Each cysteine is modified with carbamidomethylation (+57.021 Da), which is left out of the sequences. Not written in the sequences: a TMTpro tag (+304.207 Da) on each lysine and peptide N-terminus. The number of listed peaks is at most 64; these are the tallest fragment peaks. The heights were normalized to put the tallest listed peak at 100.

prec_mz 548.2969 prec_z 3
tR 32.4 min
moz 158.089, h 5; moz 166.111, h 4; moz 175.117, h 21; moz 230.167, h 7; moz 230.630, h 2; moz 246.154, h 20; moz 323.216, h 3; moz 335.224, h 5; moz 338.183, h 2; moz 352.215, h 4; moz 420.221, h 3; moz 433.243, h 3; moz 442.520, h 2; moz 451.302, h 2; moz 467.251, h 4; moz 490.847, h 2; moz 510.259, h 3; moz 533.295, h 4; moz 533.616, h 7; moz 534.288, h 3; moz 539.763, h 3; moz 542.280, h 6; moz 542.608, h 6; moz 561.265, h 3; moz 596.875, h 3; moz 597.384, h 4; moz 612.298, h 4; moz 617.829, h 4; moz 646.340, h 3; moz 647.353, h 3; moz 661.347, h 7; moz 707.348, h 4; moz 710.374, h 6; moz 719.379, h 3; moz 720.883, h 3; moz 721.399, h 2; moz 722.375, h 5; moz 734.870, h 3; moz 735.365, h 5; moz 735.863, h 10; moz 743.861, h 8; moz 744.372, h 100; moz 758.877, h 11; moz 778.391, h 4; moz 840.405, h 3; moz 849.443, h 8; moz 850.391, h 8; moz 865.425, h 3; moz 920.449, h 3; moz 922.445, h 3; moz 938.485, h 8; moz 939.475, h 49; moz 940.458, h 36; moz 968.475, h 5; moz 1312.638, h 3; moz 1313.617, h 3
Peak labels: y1 +R 175.117 | y4 +TSF 510.259 | y6 +TV 710.374 | y8 +TE 940.458 | b6^2 467.251 | b9^2 +TVT 617.829 | b10^2 +S 661.347 | b11^2 +F 734.870 | y1-17 158.089 | y8-18 922.445
First choice: GANRTETVTSFR
P(correct): 99%
Modified residues: only the fixed ones
Theoretical neutral mass: 1641.8759 Da
Backbone bonds with an ion: 6 of 11
Protein match: DNA-dependent protein kinase catalytic subunit (PRKDC, P78527)
Location: 3861-3872
Order not shown by the fragments: G1-R4, T5-E6, T7-V8

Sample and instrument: Species listed for the study: Homo sapiens and Bos taurus. Proteolysis: trypsin. Acquisition details: instrument Orbitrap Ascend, fragmentation HCD.